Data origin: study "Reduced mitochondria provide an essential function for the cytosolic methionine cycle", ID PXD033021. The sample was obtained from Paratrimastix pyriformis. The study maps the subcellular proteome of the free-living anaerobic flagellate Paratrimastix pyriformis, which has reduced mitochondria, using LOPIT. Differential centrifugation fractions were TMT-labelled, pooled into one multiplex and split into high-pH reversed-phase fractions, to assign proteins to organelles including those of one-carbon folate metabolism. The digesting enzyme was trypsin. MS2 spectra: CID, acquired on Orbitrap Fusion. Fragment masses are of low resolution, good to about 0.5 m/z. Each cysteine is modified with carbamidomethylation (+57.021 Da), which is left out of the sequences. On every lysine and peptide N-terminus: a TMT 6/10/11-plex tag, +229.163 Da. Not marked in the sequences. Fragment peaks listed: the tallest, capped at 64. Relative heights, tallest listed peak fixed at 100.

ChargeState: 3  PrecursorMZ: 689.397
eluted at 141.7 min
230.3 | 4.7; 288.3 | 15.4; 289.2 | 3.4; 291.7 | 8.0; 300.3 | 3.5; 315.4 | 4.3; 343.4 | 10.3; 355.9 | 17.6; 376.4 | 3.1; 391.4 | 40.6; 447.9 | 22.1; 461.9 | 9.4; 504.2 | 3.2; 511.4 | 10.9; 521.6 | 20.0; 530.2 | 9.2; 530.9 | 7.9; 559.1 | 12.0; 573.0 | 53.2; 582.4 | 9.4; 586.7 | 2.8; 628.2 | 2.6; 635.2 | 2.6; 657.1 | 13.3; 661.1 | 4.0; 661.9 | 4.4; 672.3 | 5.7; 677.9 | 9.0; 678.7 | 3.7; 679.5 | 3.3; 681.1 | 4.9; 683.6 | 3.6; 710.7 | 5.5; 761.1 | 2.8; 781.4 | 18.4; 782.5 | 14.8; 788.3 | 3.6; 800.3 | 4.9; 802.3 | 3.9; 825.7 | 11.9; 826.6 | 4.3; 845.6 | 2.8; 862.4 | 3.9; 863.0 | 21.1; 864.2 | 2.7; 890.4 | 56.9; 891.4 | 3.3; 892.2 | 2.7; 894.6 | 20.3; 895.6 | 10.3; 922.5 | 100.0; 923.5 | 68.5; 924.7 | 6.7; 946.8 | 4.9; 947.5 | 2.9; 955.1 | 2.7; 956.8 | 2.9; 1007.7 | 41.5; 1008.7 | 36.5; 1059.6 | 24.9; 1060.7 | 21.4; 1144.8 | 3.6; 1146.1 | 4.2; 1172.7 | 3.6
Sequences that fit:
1. LPAAQALLHPFFNELR, 0.99
Modified residues: only the fixed ones; Chemical formula: C95[13C]4H153N24[15N]O23; Calculated monoisotopic mass: 2065.1676 Da; Backbone bonds with an ion: 11 of 15; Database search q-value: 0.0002; Observed mass: 2065.169 Da; Residues whose order the peaks leave open: P2-A3, P10-N13
Marked peaks: 288.3: y2, 291.7: b4²⁺, 315.4: a1, 343.4: b1, 355.9: b5²⁺, 391.4: b6²⁺ or y9³⁺, 447.9: b7²⁺, 461.9: y7²⁺, 511.4: b3, 530.2: y8²⁺, 573.0: b9²⁺, 582.4: b4, 781.4: b6, 825.7: b13²⁺, 890.4: b14²⁺, 894.6: b7, 895.6: b7 13C, 922.5: y7, 923.5: y7 13C, 946.8: b15²⁺, 1007.7: b8, 1059.6: y8, 1144.8: b9, 1172.7: y9